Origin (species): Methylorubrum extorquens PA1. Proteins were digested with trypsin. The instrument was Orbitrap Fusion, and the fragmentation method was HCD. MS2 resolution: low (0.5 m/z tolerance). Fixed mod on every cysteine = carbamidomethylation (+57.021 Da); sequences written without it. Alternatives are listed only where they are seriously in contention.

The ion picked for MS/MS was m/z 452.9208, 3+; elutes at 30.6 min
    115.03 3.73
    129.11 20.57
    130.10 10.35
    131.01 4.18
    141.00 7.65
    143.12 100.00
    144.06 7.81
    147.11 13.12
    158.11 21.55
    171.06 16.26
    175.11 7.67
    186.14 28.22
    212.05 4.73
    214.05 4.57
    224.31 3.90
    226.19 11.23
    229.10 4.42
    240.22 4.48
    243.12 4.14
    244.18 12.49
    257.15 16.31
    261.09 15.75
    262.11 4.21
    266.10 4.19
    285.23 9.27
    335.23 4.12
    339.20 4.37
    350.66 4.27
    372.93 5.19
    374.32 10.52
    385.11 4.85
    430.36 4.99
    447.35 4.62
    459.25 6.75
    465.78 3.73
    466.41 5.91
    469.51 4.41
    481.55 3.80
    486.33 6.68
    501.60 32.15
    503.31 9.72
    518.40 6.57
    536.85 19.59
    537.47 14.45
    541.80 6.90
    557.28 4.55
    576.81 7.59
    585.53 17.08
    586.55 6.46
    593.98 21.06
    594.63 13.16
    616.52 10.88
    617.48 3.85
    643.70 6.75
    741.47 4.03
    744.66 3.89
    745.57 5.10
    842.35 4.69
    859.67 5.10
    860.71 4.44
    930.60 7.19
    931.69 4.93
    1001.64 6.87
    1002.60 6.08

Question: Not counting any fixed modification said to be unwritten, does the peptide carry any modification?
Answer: No, none to report.

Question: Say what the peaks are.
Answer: 143.12 is a2 | 501.60 is y9 2+ | 593.98 is y11 2+ | 129.11 is y1-H2O | 536.85 is y10 2+ | 257.15 is a3 | 171.06 is b2 | 261.09 is y2 | 147.11 is y1 | 244.18 is y2-NH3 | 616.52 is y5 | 374.32 is y3 | 503.31 is y4 | 285.23 is b3 | 930.60 is y8 | 1001.64 is y9 | 486.33 is y4-NH3 | 372.93 is y6 2+ | 859.67 is y7 | 430.36 is y7 2+ | 931.69 is y8 13C | 339.20 is b4-NH3 | 741.47 is b8 | 744.66 is y6 | 617.48 is y5 13C | 465.78 is y8 2+

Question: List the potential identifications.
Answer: AVNAAADKLEINK
Reliability: 0.99